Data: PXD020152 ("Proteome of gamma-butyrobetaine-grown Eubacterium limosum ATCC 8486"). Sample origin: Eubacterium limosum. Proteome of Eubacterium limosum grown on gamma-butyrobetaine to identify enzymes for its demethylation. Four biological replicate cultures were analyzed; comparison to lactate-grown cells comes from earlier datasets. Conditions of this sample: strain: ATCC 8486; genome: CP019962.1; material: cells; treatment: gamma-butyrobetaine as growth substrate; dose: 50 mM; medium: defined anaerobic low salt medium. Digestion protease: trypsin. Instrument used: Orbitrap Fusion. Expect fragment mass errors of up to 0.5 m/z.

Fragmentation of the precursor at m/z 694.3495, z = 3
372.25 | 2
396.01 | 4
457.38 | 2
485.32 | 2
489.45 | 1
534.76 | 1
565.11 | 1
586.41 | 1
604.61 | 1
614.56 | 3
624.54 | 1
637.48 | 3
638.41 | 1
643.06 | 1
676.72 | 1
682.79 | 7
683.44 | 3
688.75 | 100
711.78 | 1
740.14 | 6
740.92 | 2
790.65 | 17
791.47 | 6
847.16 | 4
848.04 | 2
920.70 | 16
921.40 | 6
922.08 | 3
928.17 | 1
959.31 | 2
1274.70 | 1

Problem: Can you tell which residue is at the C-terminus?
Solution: Lysine (K)

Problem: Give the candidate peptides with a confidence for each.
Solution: QIFITGHSEYDWDTLKK
How sure: confident
Close rivals: none found

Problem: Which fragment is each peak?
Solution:
396.01,y6^2
740.14,y12^2
847.16,y14^2
920.70,y15^2
637.48,b11-18^2
790.65,y13^2 or y6
688.75,precursor-18^3

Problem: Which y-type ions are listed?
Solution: y6, y12, y14 and y15.

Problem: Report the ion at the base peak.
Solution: Identity of m/z 688.75: precursor-18^3 - the whole peptide after loss of water.

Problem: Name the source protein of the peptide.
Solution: Homoserine O-acetyltransferase (metA, A0A6N3E5W5), residues 229 to 245; the same sequence is also encoded elsewhere (other genes: 1).

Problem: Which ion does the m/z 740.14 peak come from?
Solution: What appears at m/z 740.14 is y12^2, namely the last 12 residues (GHSEYDWDTLKK), charge 2+.